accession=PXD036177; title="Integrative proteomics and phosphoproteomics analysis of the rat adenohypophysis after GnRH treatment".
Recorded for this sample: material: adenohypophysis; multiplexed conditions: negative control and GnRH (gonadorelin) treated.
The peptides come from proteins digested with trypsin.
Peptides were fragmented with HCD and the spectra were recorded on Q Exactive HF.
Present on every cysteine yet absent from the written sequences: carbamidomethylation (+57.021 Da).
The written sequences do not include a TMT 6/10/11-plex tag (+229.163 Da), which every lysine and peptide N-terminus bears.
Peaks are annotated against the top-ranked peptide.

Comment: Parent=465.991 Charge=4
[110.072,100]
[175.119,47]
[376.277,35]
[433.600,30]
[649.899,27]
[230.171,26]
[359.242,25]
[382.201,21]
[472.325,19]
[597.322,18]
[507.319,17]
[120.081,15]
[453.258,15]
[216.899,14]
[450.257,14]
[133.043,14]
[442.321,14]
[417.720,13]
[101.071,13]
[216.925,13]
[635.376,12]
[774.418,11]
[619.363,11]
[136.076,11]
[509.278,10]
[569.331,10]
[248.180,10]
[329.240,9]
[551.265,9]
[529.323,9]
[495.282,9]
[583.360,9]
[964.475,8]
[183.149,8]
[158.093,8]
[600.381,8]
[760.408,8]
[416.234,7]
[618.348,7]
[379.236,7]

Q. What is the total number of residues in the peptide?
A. 13 residues in total.

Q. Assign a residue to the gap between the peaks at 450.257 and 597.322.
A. The step is 147.065; phenylalanine (F) has residue mass 147.068 and matches it.

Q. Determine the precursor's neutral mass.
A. The neutral mass is 1859.935 Da, from (m/z − 1.00728) × 4.

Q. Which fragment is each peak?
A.
175.12 → y1 +R
359.24 → y3 +AL
472.33 → y4 +L
600.38 → y5 +Q
760.41 → y6 +C
450.26 → b2 +YG
597.32 → b3 +F
964.48 → b6 +HTE
551.27 → b7 2+ +H
158.09 → y1-NH3
583.36 → y5-NH3
569.33 → a3
101.07 → Imm-Q
110.07 → Imm-H
120.08 → Imm-F
133.04 → Imm-C(cam)
136.08 → Imm-Y
230.17 → whole tag

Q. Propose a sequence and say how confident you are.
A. YGFHTEHCQLALR (99%)

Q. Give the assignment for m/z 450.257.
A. Ion b2 is the peak at m/z 450.257: the first 2 residues (YG), charge 1+.

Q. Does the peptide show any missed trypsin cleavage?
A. There are none.

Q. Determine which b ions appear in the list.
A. b2, b3, b6 and b7.